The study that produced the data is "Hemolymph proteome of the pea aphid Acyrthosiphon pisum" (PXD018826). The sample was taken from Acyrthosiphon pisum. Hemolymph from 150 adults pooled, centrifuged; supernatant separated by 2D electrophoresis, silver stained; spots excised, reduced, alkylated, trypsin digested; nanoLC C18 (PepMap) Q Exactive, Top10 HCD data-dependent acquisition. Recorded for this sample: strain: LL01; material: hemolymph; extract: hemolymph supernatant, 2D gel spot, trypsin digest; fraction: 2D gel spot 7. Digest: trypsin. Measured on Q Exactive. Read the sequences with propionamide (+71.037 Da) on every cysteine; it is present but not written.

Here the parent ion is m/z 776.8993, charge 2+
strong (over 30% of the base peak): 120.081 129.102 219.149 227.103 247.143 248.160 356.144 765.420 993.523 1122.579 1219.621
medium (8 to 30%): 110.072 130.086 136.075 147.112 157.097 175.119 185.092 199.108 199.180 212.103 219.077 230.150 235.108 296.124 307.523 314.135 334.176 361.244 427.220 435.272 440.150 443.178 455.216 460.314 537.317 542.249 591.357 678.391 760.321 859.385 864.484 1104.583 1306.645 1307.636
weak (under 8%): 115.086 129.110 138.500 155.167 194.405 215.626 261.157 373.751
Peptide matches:
#1 VFSPEEVSSMVLTK	firm, 99%
Bond coverage: 12 of 13
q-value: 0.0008
Protein: Heat shock 70 kDa protein cognate 4 (A0A8R2A5A3)
Protein positions: 114-127
Neutral mass: 1551.784 Da
Order not shown by the fragments: V1-F2
Labelled peaks: immonium F (120.081) | y1-H2O (129.102) | y1-NH3 (130.086) | y1 (147.112) | int(SP-CO) (157.097) | int(SP) (185.092) | int(PE-CO) (199.108) | a2 (219.149) | int(PE) (227.103) | y2-H2O (230.150) | int(FS) (235.108) | b2 (247.143) | y2 (248.160) | int(SPE-H2O) (296.124) | int(SPE) (314.135) | b3 (334.176) | int(PEE) (356.144) | y3 (361.244) | int(SPEE) (443.178) | int(PEEV) (455.216) | y4 (460.314) | int(PEEVS) (542.249) | y5 (591.357) | y6 (678.391) | y7 (765.420) | y8 (864.484) | y9 (993.523) | y10 (1122.579) | y11 (1219.621) | y12 (1306.645)